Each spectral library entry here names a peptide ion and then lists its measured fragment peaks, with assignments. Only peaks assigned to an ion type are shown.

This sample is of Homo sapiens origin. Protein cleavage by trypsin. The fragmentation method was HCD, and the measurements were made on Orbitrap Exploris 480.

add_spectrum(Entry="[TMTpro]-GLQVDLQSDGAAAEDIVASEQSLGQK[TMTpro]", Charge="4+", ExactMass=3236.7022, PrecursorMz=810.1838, mz_array=[201.123,215.103,305.214,316.114,362.236,451.320,475.320,579.381,603.378,636.399,702.447,749.485,817.474,836.517,930.557,964.572,1058.618,1180.651,1251.685], intensity_array=[128,94,130,102,104,928,323,151,671,756,318,166,999,238,384,112,150,109,121], label=["int SL","int VD","whole tag","int AED","b1","y1","b2","y2","b3","y3","b4","y4","b5","y5","b6","y6","b7","y8","y9"])
How sure: confident

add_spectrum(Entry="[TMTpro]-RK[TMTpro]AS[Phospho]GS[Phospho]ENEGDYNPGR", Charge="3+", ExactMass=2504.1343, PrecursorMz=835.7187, mz_array=[112.087,175.119,312.166,329.193,461.314,517.340,606.299,778.347,803.060,907.388,1021.433,1276.519], intensity_array=[76,166,263,268,102,210,999,232,345,80,123,122], label=["imm(R-17)","y1","y3-17","y3","b1","b4-98^2","y5","y7","precursor-98^3","y8","y9","y12-98"])
How sure: confident

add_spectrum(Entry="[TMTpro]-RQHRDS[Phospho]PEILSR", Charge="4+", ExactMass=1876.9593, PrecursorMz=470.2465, mz_array=[112.087,158.093,175.119,262.151,333.192,375.235,445.753,446.003,488.319,533.795,599.352,617.362,714.414], intensity_array=[191,191,563,198,733,451,869,316,654,323,289,244,999], label=["imm(R-17)","y1-17","y1","y2","b5^3","y3","precursor-98^4","precursor-98^4 M+1","y4","b6-98^2","y5-18","y5","y6"])
How sure: confident